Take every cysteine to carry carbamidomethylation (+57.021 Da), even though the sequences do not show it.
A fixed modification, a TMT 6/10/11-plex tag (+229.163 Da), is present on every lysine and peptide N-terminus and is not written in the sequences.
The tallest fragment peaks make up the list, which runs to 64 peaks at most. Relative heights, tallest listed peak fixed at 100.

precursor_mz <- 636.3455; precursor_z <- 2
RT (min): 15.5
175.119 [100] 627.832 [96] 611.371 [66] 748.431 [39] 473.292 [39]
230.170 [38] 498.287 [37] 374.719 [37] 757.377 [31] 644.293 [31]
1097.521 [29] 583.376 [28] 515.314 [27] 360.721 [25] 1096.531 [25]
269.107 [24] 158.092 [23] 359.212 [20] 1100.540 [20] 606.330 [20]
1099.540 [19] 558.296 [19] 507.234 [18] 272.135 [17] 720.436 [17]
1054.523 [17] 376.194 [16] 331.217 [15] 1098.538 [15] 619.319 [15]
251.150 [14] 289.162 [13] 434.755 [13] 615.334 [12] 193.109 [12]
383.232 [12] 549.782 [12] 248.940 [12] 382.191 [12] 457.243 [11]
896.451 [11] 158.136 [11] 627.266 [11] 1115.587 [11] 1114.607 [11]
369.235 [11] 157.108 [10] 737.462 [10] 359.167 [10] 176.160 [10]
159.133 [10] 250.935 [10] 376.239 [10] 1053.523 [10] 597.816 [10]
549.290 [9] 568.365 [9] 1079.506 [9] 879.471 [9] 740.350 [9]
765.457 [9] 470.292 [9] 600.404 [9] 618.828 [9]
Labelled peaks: 175.12: y1, 627.83: precursor-NH3²⁺, 611.37: b3-NH3, 748.43: b4-NH3, 230.17: cleaved tag, 498.29: b2-NH3, 374.72: b4-NH3²⁺, 757.38: y6, 644.29: y5, 515.31: b2, 269.11: internal HM, 158.09: y1-NH3, 359.21: b1, 507.23: y4, 272.14: y2-NH3, 376.19: y3, 331.22: a1, 251.15: internal LH, 289.16: y2, 383.23: b4²⁺, 382.19: internal LHM, 457.24: y7²⁺, 896.45: y7-NH3, 627.27: y5-NH3, 157.11: y1-H2O, 737.46: a4, 359.17: y3-NH3, 549.29: b7²⁺, 879.47: b5-NH3, 740.35: y6-NH3, 765.46: b4, 600.40: a3
First choice: ERLHMSNR - confident, 99%
PTMs: only the fixed ones; Calculated mass: 1270.6767 Da; Mass error: -0.2 ppm; Intensity explained: 62%; Bond coverage: 7 of 7; Observed mass: 1270.676 Da

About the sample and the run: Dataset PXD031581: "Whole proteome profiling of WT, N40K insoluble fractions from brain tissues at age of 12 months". The sample analysed here came from Mus musculus. Hippocampus extracted with RIPA; insoluble pellet in 8 M urea/2% SDS, in-gel digestion, TMT labeling, basic pH RP-HPLC into 80 fractions, 2.5 h C18 nanoLC gradient, Q Exactive HF data-dependent MS/MS. Protease: trypsin. Run on Q Exactive HF, fragmented with HCD.